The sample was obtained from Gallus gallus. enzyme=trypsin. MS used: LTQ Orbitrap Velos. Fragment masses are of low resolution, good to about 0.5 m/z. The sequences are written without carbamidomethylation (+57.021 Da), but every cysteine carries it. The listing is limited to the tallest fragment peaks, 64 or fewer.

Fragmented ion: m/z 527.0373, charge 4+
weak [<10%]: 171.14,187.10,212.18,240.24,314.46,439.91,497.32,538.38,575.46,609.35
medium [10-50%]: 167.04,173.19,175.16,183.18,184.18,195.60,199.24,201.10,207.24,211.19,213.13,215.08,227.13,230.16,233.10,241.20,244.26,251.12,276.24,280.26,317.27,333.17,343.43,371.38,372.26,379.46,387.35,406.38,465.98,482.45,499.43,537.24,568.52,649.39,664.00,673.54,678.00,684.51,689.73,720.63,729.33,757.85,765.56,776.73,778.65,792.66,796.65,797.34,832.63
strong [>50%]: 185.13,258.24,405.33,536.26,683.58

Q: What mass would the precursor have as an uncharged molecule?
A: M = (m/z − 1.00728) × 4 = 2104.120 Da.

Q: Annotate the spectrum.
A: y(1) (175.16), a(2) (185.13), b(2) (213.13), y(2) (276.24), y(3) (405.33), y(3) isotope (406.38), y(4) (536.26), y(4) isotope (537.24), y(5) (649.39)

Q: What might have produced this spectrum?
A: VIDLTRKEATVETLMETR
Estimated confidence: 0.99

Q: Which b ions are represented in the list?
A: b2.